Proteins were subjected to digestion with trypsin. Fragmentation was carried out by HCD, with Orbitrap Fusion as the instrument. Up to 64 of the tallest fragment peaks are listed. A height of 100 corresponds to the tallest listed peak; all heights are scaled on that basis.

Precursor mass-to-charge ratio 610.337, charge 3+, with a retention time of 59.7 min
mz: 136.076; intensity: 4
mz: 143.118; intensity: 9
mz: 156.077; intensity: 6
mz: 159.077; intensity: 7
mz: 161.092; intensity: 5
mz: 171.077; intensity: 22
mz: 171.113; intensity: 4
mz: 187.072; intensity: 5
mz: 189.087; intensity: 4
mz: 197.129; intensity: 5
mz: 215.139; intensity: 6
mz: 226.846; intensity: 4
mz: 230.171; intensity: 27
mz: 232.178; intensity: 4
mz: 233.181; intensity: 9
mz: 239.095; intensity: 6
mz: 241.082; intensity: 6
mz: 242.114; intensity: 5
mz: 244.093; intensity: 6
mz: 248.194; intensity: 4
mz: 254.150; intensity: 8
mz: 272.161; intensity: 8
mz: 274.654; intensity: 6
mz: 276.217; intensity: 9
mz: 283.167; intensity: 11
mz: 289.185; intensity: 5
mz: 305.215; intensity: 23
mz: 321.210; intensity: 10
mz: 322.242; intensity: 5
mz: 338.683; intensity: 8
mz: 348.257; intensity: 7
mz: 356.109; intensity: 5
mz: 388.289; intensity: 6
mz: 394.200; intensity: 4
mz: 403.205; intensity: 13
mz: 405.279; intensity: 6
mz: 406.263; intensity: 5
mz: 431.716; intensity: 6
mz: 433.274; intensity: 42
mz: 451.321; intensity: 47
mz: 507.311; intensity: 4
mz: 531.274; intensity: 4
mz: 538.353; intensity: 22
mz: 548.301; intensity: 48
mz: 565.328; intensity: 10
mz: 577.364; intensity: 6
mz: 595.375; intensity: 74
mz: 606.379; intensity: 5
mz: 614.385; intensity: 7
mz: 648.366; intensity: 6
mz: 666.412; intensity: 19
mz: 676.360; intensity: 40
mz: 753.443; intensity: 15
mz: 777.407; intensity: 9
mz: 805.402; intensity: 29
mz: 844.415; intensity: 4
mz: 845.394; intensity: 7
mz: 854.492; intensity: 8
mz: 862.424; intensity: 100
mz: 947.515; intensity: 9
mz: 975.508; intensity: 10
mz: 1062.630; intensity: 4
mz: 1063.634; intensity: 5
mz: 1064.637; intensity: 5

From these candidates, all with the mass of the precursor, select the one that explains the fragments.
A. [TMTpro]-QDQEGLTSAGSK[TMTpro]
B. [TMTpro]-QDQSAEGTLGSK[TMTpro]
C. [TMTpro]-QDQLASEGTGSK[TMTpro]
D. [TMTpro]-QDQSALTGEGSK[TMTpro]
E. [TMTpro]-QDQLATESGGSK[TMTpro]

Choose A, [TMTpro]-QDQEGLTSAGSK[TMTpro]. Count of matched b and y ions: 12 for A, 6 for B, 8 for C, 7 for D and 6 for E.

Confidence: high, 99%
What each peak is: 451.321 (y1), 538.353 (y2), 595.375 (y3), 666.412 (y4), 753.443 (y5), 854.492 (y6), 433.274 (b1), 548.301 (b2), 676.360 (b3), 805.402 (b4), 862.424 (b5), 975.508 (b6), 577.364 (y3-H2O), 289.185 (y3-H2O²⁺), 531.274 (b2-NH3), 844.415 (b5-H2O), 845.394 (b5-NH3), 405.279 (a1), 648.366 (a3), 777.407 (a4), 947.515 (a6), 143.118 (internal-GL-CO), 159.077 (internal-SA), 161.092 (internal-TS-CO), 171.077 (internal-TS-H2O), 171.113 (internal-GL), 187.072 (internal-EG), 189.087 (internal-TS), 197.129 (internal-LT-H2O), 215.139 (internal-LT), 244.093 (internal-DQ), 254.150 (internal-GLT-H2O), 272.161 (internal-GLT), 305.215 (intact tag)